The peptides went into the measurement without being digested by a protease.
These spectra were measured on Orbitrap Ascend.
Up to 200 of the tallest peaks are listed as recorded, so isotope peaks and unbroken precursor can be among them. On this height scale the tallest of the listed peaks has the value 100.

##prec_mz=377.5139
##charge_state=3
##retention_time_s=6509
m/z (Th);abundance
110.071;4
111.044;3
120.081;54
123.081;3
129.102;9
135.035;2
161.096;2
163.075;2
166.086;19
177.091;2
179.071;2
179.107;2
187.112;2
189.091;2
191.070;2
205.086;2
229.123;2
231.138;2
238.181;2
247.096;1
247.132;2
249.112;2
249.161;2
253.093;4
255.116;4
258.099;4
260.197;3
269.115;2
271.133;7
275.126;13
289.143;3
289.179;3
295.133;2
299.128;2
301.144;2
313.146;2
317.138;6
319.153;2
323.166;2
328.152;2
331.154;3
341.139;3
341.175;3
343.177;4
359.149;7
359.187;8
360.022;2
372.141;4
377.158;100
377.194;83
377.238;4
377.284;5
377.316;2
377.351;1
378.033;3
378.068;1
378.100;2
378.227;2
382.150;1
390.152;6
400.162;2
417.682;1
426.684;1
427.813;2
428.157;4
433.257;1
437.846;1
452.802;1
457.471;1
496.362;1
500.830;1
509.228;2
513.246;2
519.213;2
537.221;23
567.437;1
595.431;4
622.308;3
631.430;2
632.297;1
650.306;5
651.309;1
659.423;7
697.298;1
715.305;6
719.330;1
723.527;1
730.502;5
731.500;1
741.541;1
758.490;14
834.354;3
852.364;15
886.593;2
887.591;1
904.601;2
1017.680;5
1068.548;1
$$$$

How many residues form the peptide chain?
Residue count: 9.

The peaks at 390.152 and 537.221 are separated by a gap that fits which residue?
They sit 147.069 apart, and that matches phenylalanine (F) (residue mass 147.068).

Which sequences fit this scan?
- HHDFLSDLF [almost certain, 99%]

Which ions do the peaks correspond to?
110.071: H immonium
120.081: F immonium
166.086: y1
247.132: a2
253.093: int(HD)
269.115: b4^2+
275.126: b2
372.141: b3-H2O
390.152: b3
400.162: int(HDF)
417.682: b7-H2O^2+
426.684: b7^2+
509.228: a4
513.246: int(HDFL)
519.213: b4-H2O
537.221: b4
622.308: a5
632.297: b5-H2O
650.306: b5
651.309: b5 iso1
719.330: b6-H2O
834.354: b7-H2O
852.364: b7

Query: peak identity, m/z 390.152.
The peak at m/z 390.152 belongs to b3, i.e. the first 3 residues (HHD), charge 1+.

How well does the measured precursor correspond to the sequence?
Theoretical m/z = 377.5137, thus error = +0.5 ppm.